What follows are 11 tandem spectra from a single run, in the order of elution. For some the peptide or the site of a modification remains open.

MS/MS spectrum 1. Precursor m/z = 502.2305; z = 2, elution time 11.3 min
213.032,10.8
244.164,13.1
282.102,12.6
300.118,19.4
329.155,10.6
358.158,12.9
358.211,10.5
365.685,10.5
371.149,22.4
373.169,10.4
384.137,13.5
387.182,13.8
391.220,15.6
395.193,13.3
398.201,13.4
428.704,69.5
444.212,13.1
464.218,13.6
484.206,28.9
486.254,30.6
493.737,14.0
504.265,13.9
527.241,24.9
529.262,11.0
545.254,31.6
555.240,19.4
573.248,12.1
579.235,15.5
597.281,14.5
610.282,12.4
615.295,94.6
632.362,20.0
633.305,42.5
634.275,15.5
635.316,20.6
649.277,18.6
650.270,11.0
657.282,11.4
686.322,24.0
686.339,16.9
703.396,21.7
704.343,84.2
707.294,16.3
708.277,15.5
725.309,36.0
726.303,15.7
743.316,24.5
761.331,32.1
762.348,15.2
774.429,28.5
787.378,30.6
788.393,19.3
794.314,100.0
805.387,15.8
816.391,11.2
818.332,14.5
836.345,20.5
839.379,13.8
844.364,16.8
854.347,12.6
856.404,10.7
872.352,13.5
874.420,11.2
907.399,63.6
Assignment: ES(-h2o)TAEKDEL (confidence 50%); alternatively EST(-h2o)AEKDEL (confidence 30%)
Localization is not certain.
Precursor neutral mass: 1002.446 Da
Fragment ions under the best match: b3-H2O at 282.10, b3 at 300.12, y3-H2O at 358.16, b4 at 371.15, internal-EKD at 373.17, y8-H2O^2 at 428.70, y4-H2O at 486.25, y4 at 504.27, b6-H2O at 610.28, y5-H2O at 615.30, y5 at 633.31, y6-H2O at 686.34, y6 at 704.34, b7-H2O at 725.31, b7 at 743.32, y7-H2O at 787.38, y7 at 805.39, a8 at 844.36, b8-H2O at 854.35, y8-H2O at 856.40, b8 at 872.35, y8 at 874.42

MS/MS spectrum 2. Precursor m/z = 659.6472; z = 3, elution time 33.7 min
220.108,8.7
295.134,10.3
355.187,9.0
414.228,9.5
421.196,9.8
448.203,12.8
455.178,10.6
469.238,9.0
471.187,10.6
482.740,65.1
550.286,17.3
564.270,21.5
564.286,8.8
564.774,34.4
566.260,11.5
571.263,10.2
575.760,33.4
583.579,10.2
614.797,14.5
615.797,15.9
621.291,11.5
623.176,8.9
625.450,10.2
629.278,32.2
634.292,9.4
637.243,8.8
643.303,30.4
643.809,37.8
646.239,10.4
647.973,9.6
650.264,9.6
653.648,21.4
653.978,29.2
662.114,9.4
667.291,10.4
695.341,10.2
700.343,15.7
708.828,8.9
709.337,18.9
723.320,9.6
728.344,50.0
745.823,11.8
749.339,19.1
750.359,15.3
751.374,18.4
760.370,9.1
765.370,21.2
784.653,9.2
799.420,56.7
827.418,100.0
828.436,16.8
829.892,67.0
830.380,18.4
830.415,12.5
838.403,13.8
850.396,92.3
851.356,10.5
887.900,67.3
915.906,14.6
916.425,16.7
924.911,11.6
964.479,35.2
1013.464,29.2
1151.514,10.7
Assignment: (+26)-RGQTC(cam)VVHYTGMLEDGK (confidence 45%)
Precursor neutral mass: 1975.920 Da
Fragment ions: y4 at 448.20, b8^2 at 482.74, b9^2 at 564.27, y10^2 at 575.76, b10^2 at 614.80, b5 at 629.28, b11-H2O^2 at 634.29, b11^2 at 643.30, b11^2 13C at 643.81, parent-H2O^3 at 653.65, parent-NH3^3 at 653.98, b12^2 at 708.83, b6 at 728.34, y7 at 749.34, b13^2 at 765.37, a7 at 799.42, b7 at 827.42, b14^2 at 829.89, y8 at 850.40, b16^2 at 915.91, b8 at 964.48, y9 at 1013.46

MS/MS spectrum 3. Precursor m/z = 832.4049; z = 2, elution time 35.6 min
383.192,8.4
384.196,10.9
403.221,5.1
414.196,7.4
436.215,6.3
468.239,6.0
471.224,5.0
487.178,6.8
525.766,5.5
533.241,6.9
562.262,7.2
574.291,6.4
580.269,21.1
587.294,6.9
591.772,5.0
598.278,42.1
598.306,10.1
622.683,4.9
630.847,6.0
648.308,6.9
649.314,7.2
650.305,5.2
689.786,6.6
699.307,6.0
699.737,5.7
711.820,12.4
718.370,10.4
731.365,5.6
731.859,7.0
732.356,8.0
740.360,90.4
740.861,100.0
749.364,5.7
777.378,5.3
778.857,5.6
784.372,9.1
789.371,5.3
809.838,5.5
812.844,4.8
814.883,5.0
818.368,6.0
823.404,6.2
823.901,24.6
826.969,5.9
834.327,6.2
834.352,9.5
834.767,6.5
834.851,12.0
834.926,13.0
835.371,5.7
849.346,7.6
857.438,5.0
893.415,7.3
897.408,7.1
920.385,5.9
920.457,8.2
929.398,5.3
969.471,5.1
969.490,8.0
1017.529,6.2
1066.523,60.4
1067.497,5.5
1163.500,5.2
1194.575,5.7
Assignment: PSPTSQPGGHESLVDR (confidence 90%)
PTMs: none
Monoisotopic mass: 1662.7962 Da
Backbone bonds with an ion: 6 of 15
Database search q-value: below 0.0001
Source protein: Valine--tRNA ligase (VARS1, P26640)
Precursor neutral mass: 1662.795 Da
Fragment ions: b4 at 383.19, internal-PTSQ at 414.20, b6-H2O at 580.27, b6 at 598.28, y6 at 718.37, y14^2 at 740.36, y14^2 13C at 740.86, parent-H2O^2 at 823.40, y9 at 969.47, y10 at 1066.52, y11 at 1194.58

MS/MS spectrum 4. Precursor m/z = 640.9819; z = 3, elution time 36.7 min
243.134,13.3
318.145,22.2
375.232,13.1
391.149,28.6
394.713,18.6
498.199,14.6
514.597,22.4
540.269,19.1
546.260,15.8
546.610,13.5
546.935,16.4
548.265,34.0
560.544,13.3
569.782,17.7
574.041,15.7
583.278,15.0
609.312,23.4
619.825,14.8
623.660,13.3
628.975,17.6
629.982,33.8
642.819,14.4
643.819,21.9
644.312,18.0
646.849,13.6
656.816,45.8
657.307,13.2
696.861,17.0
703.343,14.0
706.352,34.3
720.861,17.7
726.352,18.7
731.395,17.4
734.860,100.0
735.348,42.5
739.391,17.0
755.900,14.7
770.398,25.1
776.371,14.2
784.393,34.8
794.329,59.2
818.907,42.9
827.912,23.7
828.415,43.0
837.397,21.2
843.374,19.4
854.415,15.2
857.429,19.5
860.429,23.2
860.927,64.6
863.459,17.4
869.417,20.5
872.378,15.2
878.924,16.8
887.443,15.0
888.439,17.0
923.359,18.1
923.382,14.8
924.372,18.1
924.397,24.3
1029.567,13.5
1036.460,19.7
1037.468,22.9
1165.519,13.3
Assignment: FTC(cam)SGKPIHHFVGVSTF (confidence 75%)
Precursor neutral mass: 1919.924 Da
Fragment ions: b3-H2O at 391.15, b10^2 at 583.28, y6 at 609.31, b11^2 at 656.82, b12^2 at 706.35, b13-NH3^2 at 726.35, internal-PIHHFV at 731.40, b13^2 at 734.86, b14^2 at 784.39, b15-H2O^2 at 818.91, b15^2 at 827.91, y15-NH3^2 at 828.42, b16-H2O^2 at 869.42, y16-NH3^2 at 878.92, y16^2 at 887.44

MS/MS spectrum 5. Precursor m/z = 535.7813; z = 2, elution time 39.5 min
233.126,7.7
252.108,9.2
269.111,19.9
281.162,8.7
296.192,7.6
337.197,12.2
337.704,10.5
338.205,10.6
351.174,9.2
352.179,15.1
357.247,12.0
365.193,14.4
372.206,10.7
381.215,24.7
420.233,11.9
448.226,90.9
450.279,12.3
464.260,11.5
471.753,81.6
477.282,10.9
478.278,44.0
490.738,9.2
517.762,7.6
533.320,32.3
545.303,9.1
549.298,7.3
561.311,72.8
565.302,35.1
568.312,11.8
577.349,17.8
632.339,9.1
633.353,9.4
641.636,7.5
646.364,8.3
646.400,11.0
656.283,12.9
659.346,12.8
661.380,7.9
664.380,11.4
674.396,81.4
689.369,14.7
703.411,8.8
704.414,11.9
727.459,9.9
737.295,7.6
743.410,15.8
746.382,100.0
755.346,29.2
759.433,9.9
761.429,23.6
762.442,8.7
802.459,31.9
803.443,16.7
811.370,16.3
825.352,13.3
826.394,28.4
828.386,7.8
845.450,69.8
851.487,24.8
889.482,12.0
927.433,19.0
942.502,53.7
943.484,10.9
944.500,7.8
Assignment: GAPVGGHILSY (confidence 99%)
PTMs: none
Monoisotopic mass: 1069.5556 Da
Backbone bonds with an ion: 7 of 10
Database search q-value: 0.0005
Source protein: Unconventional myosin-Ic (MYO1C, O00159)
Precursor neutral mass: 1069.548 Da
Fragment ions: internal-GGH at 252.11, y2 at 269.11, internal-VGGH at 351.17, internal-GGHI at 365.19, internal-PVGGH at 448.23, y9^2 at 471.75, internal-PVGGHI at 561.31, y5 at 632.34, a8 at 661.38, b8 at 689.37, y7 at 746.38, b9 at 802.46, y8 at 845.45, b10 at 889.48, y9 at 942.50

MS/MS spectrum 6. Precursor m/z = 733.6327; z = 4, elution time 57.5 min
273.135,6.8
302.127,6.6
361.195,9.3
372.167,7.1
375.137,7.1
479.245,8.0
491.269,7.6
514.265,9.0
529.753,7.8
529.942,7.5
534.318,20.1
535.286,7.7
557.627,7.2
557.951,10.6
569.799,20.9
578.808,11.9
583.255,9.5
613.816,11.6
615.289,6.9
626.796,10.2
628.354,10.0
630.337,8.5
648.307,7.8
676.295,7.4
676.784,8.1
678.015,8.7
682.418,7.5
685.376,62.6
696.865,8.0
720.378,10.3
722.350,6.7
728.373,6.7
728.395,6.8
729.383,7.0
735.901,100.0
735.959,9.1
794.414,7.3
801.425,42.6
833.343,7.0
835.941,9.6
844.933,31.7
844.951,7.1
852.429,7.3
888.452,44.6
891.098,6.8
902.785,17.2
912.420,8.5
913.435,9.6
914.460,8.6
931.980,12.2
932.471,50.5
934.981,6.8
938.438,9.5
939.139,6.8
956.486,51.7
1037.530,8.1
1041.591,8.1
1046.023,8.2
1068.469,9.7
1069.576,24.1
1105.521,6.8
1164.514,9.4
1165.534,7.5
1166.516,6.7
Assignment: IIDKLEEDISSSMTNSTAASRPPVTLR (confidence 90%)
PTMs: none
Monoisotopic mass: 2930.5019 Da
Backbone bonds with an ion: 11 of 26
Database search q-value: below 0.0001
Source protein: Poly(rC)-binding protein 2 (PCBP2, Q15366)
Precursor neutral mass: 2930.502 Da
Fragment ions: y10^2 at 534.32, b9^2 at 535.29, b10-H2O^2 at 569.80, b10^2 at 578.81, b11-NH3^2 at 613.82, y12^2 at 628.35, y6 at 682.42, y13^2 at 685.38, b13-H2O^2 at 722.35, parent-NH3^4 at 729.38, y14^2 at 735.90, y15^2 at 801.43, y16-H2O^2 at 835.94, y16^2 at 844.93, y17^2 at 888.45, y18^2 at 931.98, b8 at 956.49, y20-NH3^2 at 1037.53, y20^2 at 1046.02, b9 at 1069.58, b22-NH3^2 at 1165.53

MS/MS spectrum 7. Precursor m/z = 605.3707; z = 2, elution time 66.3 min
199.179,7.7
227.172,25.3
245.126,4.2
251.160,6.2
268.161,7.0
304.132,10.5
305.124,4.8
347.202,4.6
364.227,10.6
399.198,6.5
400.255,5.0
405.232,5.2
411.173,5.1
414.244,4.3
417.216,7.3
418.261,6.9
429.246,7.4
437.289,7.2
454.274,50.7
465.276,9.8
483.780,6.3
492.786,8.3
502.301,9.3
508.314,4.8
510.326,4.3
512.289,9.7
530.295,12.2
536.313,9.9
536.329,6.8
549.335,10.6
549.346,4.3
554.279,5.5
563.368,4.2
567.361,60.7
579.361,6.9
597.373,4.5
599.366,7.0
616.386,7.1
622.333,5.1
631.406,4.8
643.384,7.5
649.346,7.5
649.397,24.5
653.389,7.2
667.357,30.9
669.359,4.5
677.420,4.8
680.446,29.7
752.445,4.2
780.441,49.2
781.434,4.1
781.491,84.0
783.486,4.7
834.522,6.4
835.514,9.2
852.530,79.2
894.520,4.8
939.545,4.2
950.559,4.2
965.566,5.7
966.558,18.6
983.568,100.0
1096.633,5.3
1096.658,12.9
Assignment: LLMATILHLGK (confidence 99%)
PTMs: none
Monoisotopic mass: 1208.7315 Da
Backbone bonds with an ion: 7 of 10
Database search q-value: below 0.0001
Source protein: Coatomer subunit beta (COPB1, P53618)
Precursor neutral mass: 1208.727 Da
Fragment ions: a2 at 199.18, b2 at 227.17, internal-MAT at 304.13, internal-LMAT at 417.22, y8-NH3^2 at 418.26, b4 at 429.25, y4 at 454.27, y9-NH3^2 at 483.78, a5 at 502.30, b5-H2O at 512.29, b5 at 530.30, y5 at 567.36, b6 at 643.38, y6 at 680.45, y7 at 781.49, y8-H2O at 834.52, y8-NH3 at 835.51, y8 at 852.53, y9-H2O at 965.57, y9-NH3 at 966.56, y9 at 983.57, y10 at 1096.66

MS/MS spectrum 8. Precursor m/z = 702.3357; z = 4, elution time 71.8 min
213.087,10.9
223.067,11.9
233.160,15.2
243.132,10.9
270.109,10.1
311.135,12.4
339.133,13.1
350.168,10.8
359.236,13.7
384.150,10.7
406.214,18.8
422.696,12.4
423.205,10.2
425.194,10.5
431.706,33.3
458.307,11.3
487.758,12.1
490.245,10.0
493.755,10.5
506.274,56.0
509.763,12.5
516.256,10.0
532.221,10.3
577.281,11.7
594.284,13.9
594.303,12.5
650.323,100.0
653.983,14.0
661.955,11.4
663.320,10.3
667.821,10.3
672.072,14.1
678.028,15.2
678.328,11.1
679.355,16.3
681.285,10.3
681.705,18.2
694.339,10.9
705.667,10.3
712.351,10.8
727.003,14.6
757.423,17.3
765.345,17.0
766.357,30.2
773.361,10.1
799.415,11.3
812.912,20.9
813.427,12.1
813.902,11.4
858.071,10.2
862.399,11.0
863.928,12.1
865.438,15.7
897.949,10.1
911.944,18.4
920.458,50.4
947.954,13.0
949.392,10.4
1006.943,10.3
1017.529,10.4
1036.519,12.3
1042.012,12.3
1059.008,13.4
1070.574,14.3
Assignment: (cam)-YFKPGMPFDLMVFVTNPDGSPAYR (confidence 25%)
Precursor neutral mass: 2805.314 Da
Fragment ions: internal-PDG at 270.11, internal-NPDG at 384.15, y8-H2O^2 at 422.70, y8^2 at 431.71, y4 at 506.27, b5 at 650.32, y7 at 765.35, y8 at 862.40, b14^2 at 865.44

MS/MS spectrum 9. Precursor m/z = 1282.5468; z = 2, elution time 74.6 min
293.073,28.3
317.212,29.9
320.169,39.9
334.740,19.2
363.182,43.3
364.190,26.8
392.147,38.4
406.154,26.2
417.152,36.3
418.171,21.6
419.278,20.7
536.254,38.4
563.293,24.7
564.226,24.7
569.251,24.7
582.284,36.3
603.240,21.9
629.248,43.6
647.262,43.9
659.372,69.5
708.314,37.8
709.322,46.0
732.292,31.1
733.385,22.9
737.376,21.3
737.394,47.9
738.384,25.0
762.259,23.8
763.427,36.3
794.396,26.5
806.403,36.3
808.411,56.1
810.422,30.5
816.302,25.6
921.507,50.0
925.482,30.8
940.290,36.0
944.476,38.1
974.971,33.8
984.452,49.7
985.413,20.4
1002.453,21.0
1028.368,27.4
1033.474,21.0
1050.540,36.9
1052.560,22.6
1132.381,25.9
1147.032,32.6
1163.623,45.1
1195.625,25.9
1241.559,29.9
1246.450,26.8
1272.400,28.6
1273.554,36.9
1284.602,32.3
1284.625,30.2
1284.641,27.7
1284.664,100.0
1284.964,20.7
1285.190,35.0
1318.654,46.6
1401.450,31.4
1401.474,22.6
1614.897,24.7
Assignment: EEFASTC(triox)PDDEEIELAYEQVAK (confidence 35%)
Precursor neutral mass: 2563.079 Da
Fragment ions: y3 at 317.21, b3 at 406.15, b5 at 564.23, b6-H2O at 647.26, y6 at 737.38, y7 at 808.41, y8 at 921.51, b9 at 1028.37, y9 at 1050.54, y10 at 1163.62, b11 at 1272.40, parent-H2O^2 at 1273.55, b12 at 1401.47

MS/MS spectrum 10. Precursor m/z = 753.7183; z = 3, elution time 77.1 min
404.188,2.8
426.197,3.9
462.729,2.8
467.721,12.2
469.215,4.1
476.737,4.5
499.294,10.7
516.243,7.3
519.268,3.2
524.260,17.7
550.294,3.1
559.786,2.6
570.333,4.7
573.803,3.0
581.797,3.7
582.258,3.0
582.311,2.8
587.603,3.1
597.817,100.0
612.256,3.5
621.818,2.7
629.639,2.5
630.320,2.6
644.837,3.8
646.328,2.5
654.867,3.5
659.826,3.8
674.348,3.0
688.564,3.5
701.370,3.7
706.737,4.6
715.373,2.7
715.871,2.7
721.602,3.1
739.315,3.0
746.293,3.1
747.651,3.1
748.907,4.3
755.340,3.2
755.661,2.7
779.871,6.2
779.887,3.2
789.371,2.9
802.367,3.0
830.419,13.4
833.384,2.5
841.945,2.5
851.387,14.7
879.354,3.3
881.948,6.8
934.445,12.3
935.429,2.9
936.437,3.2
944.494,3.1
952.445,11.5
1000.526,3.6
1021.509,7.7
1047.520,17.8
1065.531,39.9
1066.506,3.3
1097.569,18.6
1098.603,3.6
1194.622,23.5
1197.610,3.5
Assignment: NN(deam)GHSVQLTLPPGLEMALGPGR (confidence 65%); alternatively N(deam)NGHSVQLTLPPGLEMALGPGR (confidence 20%)
Localization is not certain.
Source protein: Carbonic anhydrase 9 (CA9, Q16790)
Precursor neutral mass: 2258.133 Da
Fragment ions under the best match: b8^2 at 426.20, b9-H2O^2 at 467.72, b9^2 at 476.74, y5 at 499.29, b10-H2O^2 at 524.26, y6 at 570.33, b11^2 at 581.80, y12^2 at 597.82, b12-NH3^2 at 621.82, b12^2 at 630.32, y7 at 701.37, b14^2 at 715.37, b14^2 13C at 715.87, b15^2 at 779.89, y8 at 830.42, b8-H2O at 833.38, b8 at 851.39, b9-H2O at 934.45, b9-NH3 at 935.43, b9-NH3 13C at 936.44, b9 at 952.45, y10 at 1000.53, b10-H2O at 1047.52, b10 at 1065.53, y11 at 1097.57, y12 at 1194.62

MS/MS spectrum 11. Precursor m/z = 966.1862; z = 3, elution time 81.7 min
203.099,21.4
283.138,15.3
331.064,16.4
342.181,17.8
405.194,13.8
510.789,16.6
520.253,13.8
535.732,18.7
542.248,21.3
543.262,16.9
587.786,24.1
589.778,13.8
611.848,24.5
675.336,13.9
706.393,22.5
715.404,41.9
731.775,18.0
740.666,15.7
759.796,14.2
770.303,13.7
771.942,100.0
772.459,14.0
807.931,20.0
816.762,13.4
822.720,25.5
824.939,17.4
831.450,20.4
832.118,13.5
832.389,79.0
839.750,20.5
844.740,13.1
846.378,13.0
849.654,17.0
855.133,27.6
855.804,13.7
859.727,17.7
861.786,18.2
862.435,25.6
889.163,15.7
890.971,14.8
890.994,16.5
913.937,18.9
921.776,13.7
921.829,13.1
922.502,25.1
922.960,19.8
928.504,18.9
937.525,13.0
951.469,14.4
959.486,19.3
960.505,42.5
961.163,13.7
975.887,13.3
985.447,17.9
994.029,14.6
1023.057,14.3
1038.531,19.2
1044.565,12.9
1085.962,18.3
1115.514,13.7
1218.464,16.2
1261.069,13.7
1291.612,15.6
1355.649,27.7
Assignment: LLSHC(cam)LLVTLAAHLPAEFTPAVHASLD (confidence 40%)
Precursor neutral mass: 2895.537 Da
Fragment ions: y4 at 405.19, y10-H2O^2 at 520.25, y5 at 542.25, b13-H2O^2 at 706.39, b13^2 at 715.40, b14^2 at 771.94, parent-NH3^3 at 960.51, b18^2 at 994.03, b19^2 at 1044.57

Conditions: The sample derives from Homo sapiens. Recorded for this sample: material: esophagogastric junction tissue. Peptides were generated by digestion with trypsin. Measurements were performed with autoflex as the instrument.